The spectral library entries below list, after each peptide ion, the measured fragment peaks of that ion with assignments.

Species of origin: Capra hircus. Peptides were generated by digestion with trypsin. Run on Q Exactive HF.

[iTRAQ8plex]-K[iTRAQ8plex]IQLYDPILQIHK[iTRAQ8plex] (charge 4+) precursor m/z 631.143
[101.071,18] <imm(Q)>,[110.071,38] <imm(H)>,[136.076,11] <imm(Y)>,[139.087,11],[145.100,6],[147.109,10],[149.117,10],[153.108,4]
[157.097,5],[183.149,11] <internal-PI-CO>,[201.183,17],[203.184,9],[205.190,14],[211.145,7] <internal-PI>,[219.193,12],[221.194,8]
[223.201,10],[242.149,11] <internal-IQ>,[294.690,21] <y2++>,[305.209,11] <intact tag>,[368.757,5],[369.256,26] <b1++>,[425.799,17] <b2++>,[451.314,35] <y1+>
[475.830,6],[489.828,42] <b3++>,[532.374,9],[545.868,7],[546.372,22] <b4++>,[588.373,28] <y2+>,[613.905,5],[627.902,8] <b5++>
[684.915,12],[685.414,100] <b6++>,[701.454,7] <y3+>,[733.940,17] <b7++>,[737.501,6] <b1+>,[790.488,12] <b8++>,[829.519,5] <y4+>,[1065.629,6]
Assignment confidence: very high

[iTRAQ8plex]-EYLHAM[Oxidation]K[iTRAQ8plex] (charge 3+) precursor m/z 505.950
[110.071,100] <imm(H)>,[127.086,3],[136.076,21] <imm(Y)>,[141.102,3],[143.101,7],[145.100,10],[147.108,7],[153.108,10]
[159.105,3],[163.111,9],[165.118,4],[169.134,4],[175.118,4],[201.179,17],[203.183,5],[209.103,6] <internal-HA>
[219.191,13],[221.194,5],[305.207,7],[371.727,3],[374.230,8],[376.243,4],[410.235,4],[424.234,9] <b4++>
[434.251,33] <b1+>,[451.315,12] <y1+>,[465.237,12],[508.336,8],[534.353,10] <y2-CH4SO+>,[569.320,11] <a2+>,[578.324,3],[596.321,3]
[597.314,36] <b2+>,[605.389,11] <y3-CH4SO+>,[648.355,5],[671.402,6],[682.404,8] <a3+>,[710.398,30] <b3+>,[780.417,3],[781.418,5]
Assignment confidence: high

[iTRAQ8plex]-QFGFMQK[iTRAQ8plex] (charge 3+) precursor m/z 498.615
[101.071,21] <imm(Q)>,[102.055,7],[104.053,66] <imm(M)>,[110.072,6],[141.091,12],[143.108,9],[145.100,18],[147.109,21]
[149.074,7],[153.108,26],[163.111,6],[177.102,12],[201.182,37],[203.118,8],[203.184,20],[205.190,10]
[217.136,11],[219.192,29],[221.195,16],[223.201,8],[227.415,8],[281.185,11],[305.208,23] <intact tag>,[344.162,9]
[405.270,12] <a1+>,[418.294,13],[432.267,7],[433.268,100] <b1+>,[434.253,15],[451.315,51] <y1+>,[552.343,11] <a2+>,[561.364,9] <y2-H2O+>
[562.346,29] <y2-NH3+>,[579.371,12] <y2+>,[580.336,18] <b2+>,[630.372,9],[637.357,68] <b3+>,[710.413,6] <y3+>,[756.431,29] <a4+>,[784.426,21] <b4+>
Assignment confidence: very high

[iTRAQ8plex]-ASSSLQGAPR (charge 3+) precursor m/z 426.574
[101.071,27] <imm(Q)>,[110.071,30],[139.087,10],[140.082,14],[141.092,14],[145.100,18],[147.110,24],[153.108,87]
[157.097,20],[158.093,9] <y1-NH3+>,[159.103,31],[163.111,11],[173.129,12],[175.120,34] <y1+>,[201.182,20],[203.184,18]
[212.140,16],[221.195,11],[223.201,10],[255.145,83] <y2-NH3+>,[255.643,16],[257.126,10] <internal-QGA>,[272.175,26] <y2+>,[305.209,20]
[323.220,11],[348.248,10] <a1+>,[361.198,15],[376.245,75] <b1+>,[400.231,100] <y4+>,[420.237,14],[445.269,20] <b2-H2O+>,[463.277,21] <b2+>
[511.265,33] <y5-NH3+>,[528.289,64] <y5+>,[532.299,32] <b3-H2O+>,[550.317,12] <b3+>,[601.320,14],[609.345,11],[619.331,43] <b4-H2O+>,[637.342,20] <b4+>
Assignment confidence: very high

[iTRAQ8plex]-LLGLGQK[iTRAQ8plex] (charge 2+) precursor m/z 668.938
[139.087,11],[141.092,33],[143.110,12],[145.101,24],[147.109,40],[149.116,10],[159.104,14],[163.111,10]
[165.118,5],[201.182,45],[203.184,55],[205.191,14],[219.193,24],[221.194,27],[223.201,8],[227.414,5]
[304.225,16],[305.209,35] <intact tag>,[390.298,20] <a1+>,[417.303,4],[418.293,100] <b1+>,[451.314,28] <y1+>,[503.382,9] <a2+>,[531.377,28] <b2+>
[588.400,40] <b3+>,[615.386,6],[636.394,23] <y3+>,[673.489,10] <a4+>,[701.491,14] <b4+>,[749.477,7] <y4+>,[758.501,9] <b5+>,[806.500,24] <y5+>
[886.566,10] <b6+>,[904.573,5],[919.584,20] <y6+>,[929.566,5],[1032.668,36],[1172.748,5],[1176.765,6],[1190.766,5]
Assignment confidence: very high